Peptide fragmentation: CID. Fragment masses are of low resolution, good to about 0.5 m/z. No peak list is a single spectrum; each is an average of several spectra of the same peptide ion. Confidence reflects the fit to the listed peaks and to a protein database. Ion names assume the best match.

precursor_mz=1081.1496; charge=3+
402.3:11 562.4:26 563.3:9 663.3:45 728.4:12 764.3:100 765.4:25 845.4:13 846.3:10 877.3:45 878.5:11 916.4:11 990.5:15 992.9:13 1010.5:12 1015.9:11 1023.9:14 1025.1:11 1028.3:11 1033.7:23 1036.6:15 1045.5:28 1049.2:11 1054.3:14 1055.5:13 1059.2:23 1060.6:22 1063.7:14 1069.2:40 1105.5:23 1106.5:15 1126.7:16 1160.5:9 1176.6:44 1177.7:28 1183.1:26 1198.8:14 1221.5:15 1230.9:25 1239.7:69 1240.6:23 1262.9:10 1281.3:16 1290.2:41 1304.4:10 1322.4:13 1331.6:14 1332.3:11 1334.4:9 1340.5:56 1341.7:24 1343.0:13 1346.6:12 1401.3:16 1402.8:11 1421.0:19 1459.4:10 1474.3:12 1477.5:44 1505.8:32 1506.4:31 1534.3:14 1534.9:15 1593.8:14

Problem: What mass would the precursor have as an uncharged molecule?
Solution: Mass (neutral) 3240.427 Da, computed as (m/z − 1.00728) × 3.

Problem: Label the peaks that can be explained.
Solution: y4 = 402.3 | y5 +C[+57.0215] = 562.4 | y6 +T = 663.3 | y7 +T = 764.3 | y8 +I = 877.3 | y9 +L = 990.5 | y10 +D = 1105.5 | y11 +A = 1176.6 | y13 +GI = 1346.6 | y14 +C[+57.0215] = 1506.4 | y15 +S = 1593.8 | y23++ = 1262.9 | y24++ +C[+57.0215] = 1343.0 | y26++ +FD = 1474.3 | b6 = 845.4 | b17++ = 1033.7 | b18++ +A = 1069.2 | b19++ +D = 1126.7 | b20++ +L = 1183.1 | b21++ +I = 1239.7 | b22++ +T = 1290.2 | b23++ +T = 1340.5 | b24++ +C[+57.0215] = 1421.0 | b25++ +L = 1477.5 | b26++ +G = 1505.8 | b27++ +G = 1534.3 | b23-H2O++ = 1331.6 | y5 iso1 = 563.3 | y7 iso1 = 765.4 | y10 iso1 = 1106.5 | y11 iso1 = 1177.7

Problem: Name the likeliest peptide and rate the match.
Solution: M[+15.9949]FFDC[+57.0215]KPLTM[+15.9949]SEESC[+57.0215]GIADLITTC[+57.0215]LGGR
Est. probability: 99%

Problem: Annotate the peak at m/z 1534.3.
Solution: The ion at m/z 1534.3 is b27++, corresponding to the first 27 residues (MFFDCKPLTMSEESCGIADLITTCLGG), charge 2+.

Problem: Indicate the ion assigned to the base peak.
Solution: mz=764.3; ion=y7; description=the last 7 residues (TTCLGGR), charge 1+

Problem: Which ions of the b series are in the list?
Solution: b6, b17, b18, b19, b20, b21, b22, b23, b24, b25, b26 and b27.

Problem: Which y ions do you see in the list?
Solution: y4, y5, y6, y7, y8, y9, y10, y11, y13, y14, y15, y23, y24 and y26.